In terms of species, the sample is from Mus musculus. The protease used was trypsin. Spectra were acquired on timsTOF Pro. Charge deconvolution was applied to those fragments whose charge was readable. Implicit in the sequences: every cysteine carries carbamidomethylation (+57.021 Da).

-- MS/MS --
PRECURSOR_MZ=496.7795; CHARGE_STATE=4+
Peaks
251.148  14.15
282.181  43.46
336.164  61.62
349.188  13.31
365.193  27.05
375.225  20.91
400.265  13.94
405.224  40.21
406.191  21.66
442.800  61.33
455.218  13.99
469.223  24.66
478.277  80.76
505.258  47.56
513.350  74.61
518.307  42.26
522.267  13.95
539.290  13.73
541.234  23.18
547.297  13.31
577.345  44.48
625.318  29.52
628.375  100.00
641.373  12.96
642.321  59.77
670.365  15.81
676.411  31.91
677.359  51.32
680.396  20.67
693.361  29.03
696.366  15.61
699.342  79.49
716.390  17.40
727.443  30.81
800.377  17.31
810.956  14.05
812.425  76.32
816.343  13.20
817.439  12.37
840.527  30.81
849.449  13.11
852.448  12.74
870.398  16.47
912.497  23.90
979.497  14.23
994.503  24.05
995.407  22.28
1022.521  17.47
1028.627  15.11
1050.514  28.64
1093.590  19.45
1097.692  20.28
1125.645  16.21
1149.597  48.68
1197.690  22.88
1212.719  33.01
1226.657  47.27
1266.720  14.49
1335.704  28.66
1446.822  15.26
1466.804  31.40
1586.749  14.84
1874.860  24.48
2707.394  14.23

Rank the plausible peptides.
PLHGILQLRPSFSYLDK (prob. 0.99)

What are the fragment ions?
375.225 -> y3 +LDK, 625.318 -> y5 +SY, 677.359 -> y11 2+, 1466.804 -> y12 +L, 405.224 -> b4, 518.307 -> b5 +I, 1028.627 -> b9, 1212.719 -> b11 +PS, 680.396 -> b12 2+ +F, 1446.822 -> b13 +S, 1335.704 -> y11-H2O

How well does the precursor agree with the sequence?
Using the theoretical m/z of 496.7808, one obtains an error of -2.7 ppm.

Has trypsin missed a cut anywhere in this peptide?
It has none.